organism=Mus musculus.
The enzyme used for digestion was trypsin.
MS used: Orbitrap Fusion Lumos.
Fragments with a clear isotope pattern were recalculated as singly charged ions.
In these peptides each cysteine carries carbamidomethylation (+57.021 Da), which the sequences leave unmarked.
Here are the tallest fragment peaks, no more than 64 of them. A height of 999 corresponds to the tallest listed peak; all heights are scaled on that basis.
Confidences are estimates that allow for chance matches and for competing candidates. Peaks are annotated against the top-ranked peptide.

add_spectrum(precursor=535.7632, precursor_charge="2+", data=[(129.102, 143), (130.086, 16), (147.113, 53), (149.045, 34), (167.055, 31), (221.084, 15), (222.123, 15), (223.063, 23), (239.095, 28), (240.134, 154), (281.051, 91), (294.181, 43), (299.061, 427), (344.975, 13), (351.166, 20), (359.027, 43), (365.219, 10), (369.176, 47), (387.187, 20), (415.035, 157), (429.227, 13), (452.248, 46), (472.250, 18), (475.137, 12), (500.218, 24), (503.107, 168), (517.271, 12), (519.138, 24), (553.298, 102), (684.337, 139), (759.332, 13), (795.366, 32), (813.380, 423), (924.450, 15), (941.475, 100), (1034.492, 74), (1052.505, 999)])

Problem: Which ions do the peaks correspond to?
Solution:
147.11 → y1
294.18 → y2
365.22 → y3
452.25 → y4
553.30 → y5
684.34 → y6
813.38 → y7
941.48 → y8
387.19 → b3
129.10 → y1-H2O
130.09 → y1-NH3
795.37 → y7-H2O
924.45 → y8-NH3
240.13 → b2-H2O
369.18 → b3-H2O
500.22 → b4-H2O
759.33 → b7-H2O

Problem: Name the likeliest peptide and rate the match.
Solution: {"EKEMTSAFK": "99%"}